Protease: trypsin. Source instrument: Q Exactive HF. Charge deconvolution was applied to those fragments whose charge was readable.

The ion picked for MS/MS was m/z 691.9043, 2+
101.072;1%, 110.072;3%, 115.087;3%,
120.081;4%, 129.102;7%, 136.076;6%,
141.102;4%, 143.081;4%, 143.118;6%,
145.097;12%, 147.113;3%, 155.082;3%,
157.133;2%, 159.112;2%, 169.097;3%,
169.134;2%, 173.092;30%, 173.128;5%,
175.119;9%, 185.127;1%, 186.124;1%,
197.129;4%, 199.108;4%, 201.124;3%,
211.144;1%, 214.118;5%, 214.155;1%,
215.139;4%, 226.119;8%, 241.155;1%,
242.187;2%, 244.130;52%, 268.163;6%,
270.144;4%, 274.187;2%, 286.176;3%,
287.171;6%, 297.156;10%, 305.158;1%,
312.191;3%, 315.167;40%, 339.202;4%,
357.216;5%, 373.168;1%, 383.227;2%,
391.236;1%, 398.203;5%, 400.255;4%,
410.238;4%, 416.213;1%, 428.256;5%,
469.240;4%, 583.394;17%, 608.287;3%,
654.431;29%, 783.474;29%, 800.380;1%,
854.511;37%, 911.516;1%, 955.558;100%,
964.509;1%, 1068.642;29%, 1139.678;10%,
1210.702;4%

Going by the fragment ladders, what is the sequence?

The neutral mass calculated from the precursor m/z 691.9043 and charge 2+ is 1381.794 Da.

y series, reading in from the C-terminus, initial value water plus a proton (19.018):
y1 175.119: +156.101 = R
y2 274.187: +99.068 = V
y ion 583.394: +309.207 = a gap that this step does not resolve
y ion 654.431: +71.037 = A
y ion 783.474: +129.043 = E
y ion 854.511: +71.037 = A
y ion 955.558: +101.047 = T
y ion 1068.642: +113.084 = L/I
y ion 1139.678: +71.036 = A
Going from the last y ion to the whole peptide (MH+): 243.12 = possibly D + K, or R + S (order not shown)

b ladder from the N-terminus, baseline proton = 1.007:
b2 173.092: +172.085 = possibly A + T (order not shown)
b3 244.130: +71.038 = A
b4 315.167: +71.037 = A

From these steps alone: <172.085>AALTAEA<309.207>VR. L is written for L/I.

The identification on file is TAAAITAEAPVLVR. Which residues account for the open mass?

172.085 Da is TA, whose residues add up to 172.085.
309.207 Da is PVL, whose residues add up to 309.205.
Whole peptide: calculated 1381.793 Da, measured 1381.794.

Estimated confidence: very strong
Assignments: 115.087 = internal AA-28, 141.102 = internal AP-28, 143.081 = internal AA, 145.097 = a2, 155.082 = b2-18, 157.133 = internal AI-28, 169.097 = internal AP, 169.134 = internal PV-28, 173.092 = b2, 175.119 = y1, 185.127 = internal AI, 197.129 = internal PV, 214.118 = internal AAA, 215.139 = internal IT, 226.119 = b3-18, 244.130 = b3, 274.187 = y2, 286.176 = internal AIT, 287.171 = a4, 297.156 = b4-18, 315.167 = b4, 357.216 = internal AAIT, 410.238 = b5-18, 583.394 = y5, 654.431 = y6, 783.474 = y7, 854.511 = y8, 955.558 = y9, 1068.642 = y10, 1139.678 = y11